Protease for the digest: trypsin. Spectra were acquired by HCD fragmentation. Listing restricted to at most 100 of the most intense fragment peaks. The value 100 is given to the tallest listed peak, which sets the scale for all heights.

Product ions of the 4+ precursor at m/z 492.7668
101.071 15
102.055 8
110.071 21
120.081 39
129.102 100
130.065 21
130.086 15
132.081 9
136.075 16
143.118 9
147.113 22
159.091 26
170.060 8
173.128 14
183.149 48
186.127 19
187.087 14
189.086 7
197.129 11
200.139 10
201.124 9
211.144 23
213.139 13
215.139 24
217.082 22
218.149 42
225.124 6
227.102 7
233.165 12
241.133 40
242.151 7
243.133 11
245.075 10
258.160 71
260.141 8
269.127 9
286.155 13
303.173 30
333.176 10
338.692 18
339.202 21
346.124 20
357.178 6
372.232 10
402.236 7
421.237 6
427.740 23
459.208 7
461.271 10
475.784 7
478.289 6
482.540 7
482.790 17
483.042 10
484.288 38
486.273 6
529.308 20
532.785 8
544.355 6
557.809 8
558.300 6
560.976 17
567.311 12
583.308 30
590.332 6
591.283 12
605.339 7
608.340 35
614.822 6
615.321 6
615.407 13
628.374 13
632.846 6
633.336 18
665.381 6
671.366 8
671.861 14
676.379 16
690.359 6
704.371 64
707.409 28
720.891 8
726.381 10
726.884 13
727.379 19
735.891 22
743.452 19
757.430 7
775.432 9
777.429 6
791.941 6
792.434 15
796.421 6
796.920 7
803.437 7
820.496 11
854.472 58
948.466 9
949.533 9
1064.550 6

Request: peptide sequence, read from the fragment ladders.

The uncharged mass of the precursor at m/z 492.7668 (4+) is 1967.038 Da.

The y series is read from the C-terminus and starts from water plus a proton (19.018):
y1 147.113: +128.095 = K
y2 218.149: +71.036 = A
y3 333.176: +115.027 = D
y4 461.271: +128.095 = K
y5 608.340: +147.069 = F
y6 707.409: +99.069 = V
y7 820.496: +113.087 = L/I
y8 949.533: +129.037 = E
y9 1064.550: +115.017 = D
From the last y ion to the intact peptide (MH+): 903.50 = an unread stretch

Take a proton (1.007) as the start and read the b series from the N-terminus:
b? 633.336: +632.329 = an unread stretch
b? 704.371: +71.035 = A
b? 803.437: +99.066 = V

From b 803.437, y 1064.550 and the neutral mass: 101.07 = T

Sequence with mass gaps: [gap 632.329]AVTDELVFKDAK. L stands for leucine or isoleucine, which have the same mass.

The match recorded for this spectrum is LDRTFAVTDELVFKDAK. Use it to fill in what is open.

Gap 632.329 -> LDRTF (632.328)
The peptide's calculated mass is 1967.036 Da.

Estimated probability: 0.99
Matched peaks: Imm-E = 102.055, Imm-F = 120.081, y1-H2O = 129.102, y1-NH3 = 130.086, y1 = 147.113, y2-H2O = 200.139, a2 = 201.124, y2 = 218.149, y3 = 333.176, int. TDE = 346.124, y7-NH3^2 = 402.236, int. TDEL = 459.208, y4 = 461.271, y9^2 = 532.785, y10^2 = 583.308, y5-H2O = 590.332, a5 = 605.339, y5 = 608.340, b5-H2O = 615.321, y11^2 = 632.846, b5 = 633.336, b12-H2O^2 = 671.861, a6 = 676.379, b6 = 704.371, y6 = 707.409, b7 = 803.437, y7 = 820.496, y8 = 949.533, y9 = 1064.550